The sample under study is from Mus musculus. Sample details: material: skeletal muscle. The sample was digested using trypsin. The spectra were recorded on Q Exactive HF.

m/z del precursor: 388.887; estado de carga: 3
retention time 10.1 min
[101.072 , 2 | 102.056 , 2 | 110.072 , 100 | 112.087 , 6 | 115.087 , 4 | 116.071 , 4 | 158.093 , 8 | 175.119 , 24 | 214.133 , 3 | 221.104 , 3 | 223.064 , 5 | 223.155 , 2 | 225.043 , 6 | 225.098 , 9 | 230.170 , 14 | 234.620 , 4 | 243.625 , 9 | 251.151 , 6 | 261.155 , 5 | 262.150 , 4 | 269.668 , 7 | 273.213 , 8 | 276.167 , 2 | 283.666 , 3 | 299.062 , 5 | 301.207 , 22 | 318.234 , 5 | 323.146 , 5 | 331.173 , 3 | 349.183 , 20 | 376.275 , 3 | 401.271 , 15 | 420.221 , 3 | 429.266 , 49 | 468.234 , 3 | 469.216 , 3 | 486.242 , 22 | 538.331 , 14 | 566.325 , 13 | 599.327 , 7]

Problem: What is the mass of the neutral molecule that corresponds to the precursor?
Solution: Evaluating 3 × (m/z − 1.00728) gives 1163.639 Da.

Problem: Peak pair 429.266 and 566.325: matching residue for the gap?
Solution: The spacing of 137.059 matches histidine (H), whose residue mass is 137.059.

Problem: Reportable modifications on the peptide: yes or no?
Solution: Yep: a TMT 6/10/11-plex tag on the N-terminus.

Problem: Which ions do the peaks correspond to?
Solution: y1 +R 175.119 | y2 +S 262.150 | y3 +S 349.183 | y4 +H 486.242 | y4^2+ 243.625 | y5 +L 599.327 | b1 +(tmt)-A 301.207 | b2 +Q 429.266 | b3 +H 566.325 | b3^2+ 283.666 | y1-NH3 158.093 | y3-H2O 331.173 | y4-H2O 468.234 | y4-NH3 469.216 | y4-H2O^2+ 234.620 | a1 273.213 | a2 401.271 | a3 538.331 | int. HL-CO 223.155 | int. HS 225.098 | int. HL 251.151 | imm. Q 101.072 | imm. H 110.072 | imm. R-NH3 112.087 | whole tag 230.170

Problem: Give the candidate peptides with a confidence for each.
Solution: (tmt)-AQHLHSSR, 99%

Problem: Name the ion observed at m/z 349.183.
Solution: Identity of m/z 349.183: y3 - the last 3 residues (SSR), charge 1+.

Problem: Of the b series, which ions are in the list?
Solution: b1, b2 and b3.